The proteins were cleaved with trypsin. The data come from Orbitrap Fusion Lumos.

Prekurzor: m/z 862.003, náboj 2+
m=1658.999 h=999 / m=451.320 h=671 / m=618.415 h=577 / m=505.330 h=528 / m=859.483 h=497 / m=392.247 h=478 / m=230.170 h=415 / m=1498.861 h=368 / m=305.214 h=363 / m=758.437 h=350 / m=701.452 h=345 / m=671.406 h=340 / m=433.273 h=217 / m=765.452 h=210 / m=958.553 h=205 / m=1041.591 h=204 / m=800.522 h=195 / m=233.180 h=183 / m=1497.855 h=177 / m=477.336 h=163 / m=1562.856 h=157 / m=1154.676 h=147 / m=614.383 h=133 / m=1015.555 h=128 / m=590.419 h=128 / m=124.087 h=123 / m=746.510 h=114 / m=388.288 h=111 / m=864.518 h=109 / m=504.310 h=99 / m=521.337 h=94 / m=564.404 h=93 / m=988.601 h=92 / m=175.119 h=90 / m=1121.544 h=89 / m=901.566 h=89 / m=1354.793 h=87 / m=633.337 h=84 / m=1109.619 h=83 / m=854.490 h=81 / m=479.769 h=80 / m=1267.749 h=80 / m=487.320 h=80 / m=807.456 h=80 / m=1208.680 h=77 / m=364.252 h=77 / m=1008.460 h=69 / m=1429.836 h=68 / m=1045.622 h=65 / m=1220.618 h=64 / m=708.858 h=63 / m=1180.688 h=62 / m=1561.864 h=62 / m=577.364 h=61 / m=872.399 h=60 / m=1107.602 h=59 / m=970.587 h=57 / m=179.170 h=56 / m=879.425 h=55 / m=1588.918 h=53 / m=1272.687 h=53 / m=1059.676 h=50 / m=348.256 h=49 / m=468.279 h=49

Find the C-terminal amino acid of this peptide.
The residue is lysine (K).

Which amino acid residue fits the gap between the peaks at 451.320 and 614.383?
The difference is 163.063, which corresponds to tyrosine (Y), residue mass 163.063.

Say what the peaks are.
y1 +K(+304.21) 451.32
y2 +Y 614.38
y3 +G 671.41
y4 +S 758.44
y5 +T 859.48
y6 +V 958.55
b1 +(+304.21)-S 392.25
b2 +L 505.33
b3 +L 618.42
b4 +M(+15.99) 765.45
b5 +V 864.52
b8 +TSG 1109.62
b9 +Y 1272.69
y7-64 1041.59
y8-64 1154.68
b2-18 487.32
b4-64 701.45
b5-64 800.52
b6-64 901.57
b7-64 988.60
b8-64 1045.62
b9-64 1208.68
a1 364.25
a2 477.34
a3 590.42
intact tag 305.21

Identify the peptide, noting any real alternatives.
(+304.21)-SLLM(+15.99)VTSGYK(+304.21)
Confidence in the match: very high
Alternatives: none found

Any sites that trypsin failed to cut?
None present.